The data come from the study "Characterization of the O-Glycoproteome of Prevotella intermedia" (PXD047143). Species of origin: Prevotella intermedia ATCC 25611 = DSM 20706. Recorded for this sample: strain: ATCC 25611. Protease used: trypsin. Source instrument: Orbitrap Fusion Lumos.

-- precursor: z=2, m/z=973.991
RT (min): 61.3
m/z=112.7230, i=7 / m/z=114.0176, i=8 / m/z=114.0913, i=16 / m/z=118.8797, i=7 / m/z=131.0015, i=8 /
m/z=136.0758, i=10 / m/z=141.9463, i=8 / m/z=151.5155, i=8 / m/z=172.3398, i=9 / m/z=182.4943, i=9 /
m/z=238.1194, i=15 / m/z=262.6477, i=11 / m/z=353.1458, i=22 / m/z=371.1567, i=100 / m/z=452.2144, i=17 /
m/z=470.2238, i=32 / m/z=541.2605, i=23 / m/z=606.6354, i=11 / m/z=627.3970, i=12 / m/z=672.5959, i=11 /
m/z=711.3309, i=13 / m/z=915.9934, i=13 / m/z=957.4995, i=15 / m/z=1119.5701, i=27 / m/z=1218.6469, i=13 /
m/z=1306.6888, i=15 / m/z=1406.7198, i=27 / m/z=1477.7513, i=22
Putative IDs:
1. [Acetyl]-VNDVATSVYGTFEYLVK (40%)
Observed mass: 1945.967 Da
Assignments:
m/z=112.7230, i=7, annotation=unassigned / m/z=114.0176, i=8, annotation=unassigned / m/z=114.0913, i=16, annotation=a1 / m/z=118.8797, i=7, annotation=unassigned / m/z=131.0015, i=8, annotation=unassigned /
m/z=136.0758, i=10, annotation=imm Y / m/z=141.9463, i=8, annotation=unassigned / m/z=151.5155, i=8, annotation=unassigned / m/z=172.3398, i=9, annotation=unassigned / m/z=182.4943, i=9, annotation=unassigned /
m/z=238.1194, i=15, annotation=b2-H2O / m/z=262.6477, i=11, annotation=unassigned / m/z=353.1458, i=22, annotation=b3-H2O / m/z=371.1567, i=100, annotation=b3 / m/z=452.2144, i=17, annotation=b4-H2O /
m/z=470.2238, i=32, annotation=b4 / m/z=541.2605, i=23, annotation=b5 / m/z=606.6354, i=11, annotation=unassigned / m/z=627.3970, i=12, annotation=unassigned / m/z=672.5959, i=11, annotation=unassigned /
m/z=711.3309, i=13, annotation=b7-H2O / m/z=915.9934, i=13, annotation=unassigned / m/z=957.4995, i=15, annotation=unassigned / m/z=1119.5701, i=27, annotation=y9 / m/z=1218.6469, i=13, annotation=y10 /
m/z=1306.6888, i=15, annotation=unassigned / m/z=1406.7198, i=27, annotation=y12 / m/z=1477.7513, i=22, annotation=y13